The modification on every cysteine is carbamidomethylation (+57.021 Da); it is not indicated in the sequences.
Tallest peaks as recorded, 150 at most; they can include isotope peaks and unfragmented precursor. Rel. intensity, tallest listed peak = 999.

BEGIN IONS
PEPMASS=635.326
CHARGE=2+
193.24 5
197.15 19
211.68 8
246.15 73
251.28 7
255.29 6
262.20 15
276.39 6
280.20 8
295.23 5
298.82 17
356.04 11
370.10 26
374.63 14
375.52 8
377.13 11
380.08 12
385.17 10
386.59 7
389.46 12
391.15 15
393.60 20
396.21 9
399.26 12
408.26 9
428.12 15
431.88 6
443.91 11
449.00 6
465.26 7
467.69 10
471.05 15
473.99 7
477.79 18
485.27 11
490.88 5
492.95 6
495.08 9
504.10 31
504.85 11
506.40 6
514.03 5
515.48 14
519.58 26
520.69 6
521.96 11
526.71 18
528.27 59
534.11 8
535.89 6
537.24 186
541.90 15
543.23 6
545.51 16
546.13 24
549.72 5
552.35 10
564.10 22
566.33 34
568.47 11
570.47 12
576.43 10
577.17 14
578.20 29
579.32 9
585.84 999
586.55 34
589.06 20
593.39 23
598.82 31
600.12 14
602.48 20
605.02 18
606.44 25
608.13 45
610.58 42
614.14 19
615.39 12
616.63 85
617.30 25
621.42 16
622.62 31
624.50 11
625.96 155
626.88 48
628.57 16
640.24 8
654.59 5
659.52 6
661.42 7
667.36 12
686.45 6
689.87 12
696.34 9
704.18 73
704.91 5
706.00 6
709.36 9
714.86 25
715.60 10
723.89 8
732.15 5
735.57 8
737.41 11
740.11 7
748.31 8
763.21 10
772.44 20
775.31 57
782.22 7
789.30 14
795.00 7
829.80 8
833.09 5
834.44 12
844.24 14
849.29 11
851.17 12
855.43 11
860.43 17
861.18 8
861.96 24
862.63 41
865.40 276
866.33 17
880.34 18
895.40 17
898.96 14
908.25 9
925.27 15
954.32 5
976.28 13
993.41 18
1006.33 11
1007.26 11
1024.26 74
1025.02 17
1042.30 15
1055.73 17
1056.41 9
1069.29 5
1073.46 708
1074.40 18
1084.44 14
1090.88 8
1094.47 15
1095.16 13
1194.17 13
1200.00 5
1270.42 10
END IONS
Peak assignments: 585.84 [y11^2] | 1073.46 [y10] | 537.24 [y10^2] | 625.96 [precursor-18^2] | 1024.26 [b10] | 704.18 [y6] | 246.15 [y2] | 528.27 [y10-18^2] | 775.31 [y7] | 566.33 [b6] | 504.10 [y4] | 617.30 [y5] | 1074.40 [y10 M+1]
Best hit: VPPNSASLEEAR (confident, 99%)
Backbone bonds with an ion: 7 of 11; Source protein: Os07g0640100 protein (OJ1340_C08.134, A3BMP0); Location: 10-21; Residues the ladder does not order: P3-S5, A11-R12

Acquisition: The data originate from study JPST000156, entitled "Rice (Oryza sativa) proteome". Biological source: Oryza sativa. Digestion: trypsin. Instrument for these spectra: LTQ Orbitrap. Fragment masses are of low resolution, good to about 0.5 m/z.